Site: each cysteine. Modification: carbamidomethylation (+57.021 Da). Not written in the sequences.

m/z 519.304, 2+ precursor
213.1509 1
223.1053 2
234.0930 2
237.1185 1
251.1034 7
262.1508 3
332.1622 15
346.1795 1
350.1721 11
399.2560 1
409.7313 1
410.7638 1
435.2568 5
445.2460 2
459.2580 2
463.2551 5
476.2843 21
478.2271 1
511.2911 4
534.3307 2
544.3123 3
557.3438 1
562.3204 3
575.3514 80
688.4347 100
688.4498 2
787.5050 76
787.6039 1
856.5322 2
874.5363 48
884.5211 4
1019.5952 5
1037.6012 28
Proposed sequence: YSVIVK(+86.04)SR
Conf.: fairly confident
Alternatives: none
Modified residues: hydroxyisobutyrylation on K6; Monoisotopic mass: 1036.5917 Da; Intensity explained: 93%; Source protein: Glutamate--cysteine ligase regulatory subunit (Gclm, O09172); Location: 250-257; Taxon: Mus musculus; Stretches of unproven order: S7-R8
Peak labels:
y2: 262.1508
y3: 476.2843
y4: 575.3514
y5: 688.4347
y6: 787.5050
y7: 874.5363
b2: 251.1034
b3: 350.1721
b4: 463.2551
b5: 562.3204
y3-17: 459.2580
y4-18: 557.3438
y7-18: 856.5322
b3-18: 332.1622
b4-18: 445.2460
b5-18: 544.3123
a2: 223.1053
a5: 534.3307
precursor: 1037.6012

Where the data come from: Biological source: Mus musculus. Sample conditions: material: kidney. Proteins were proteolysed with trypsin. Note that the instrument was timsTOF Pro. Multiply charged fragments may be listed at their singly charged m/z, since the data were charge-deconvoluted.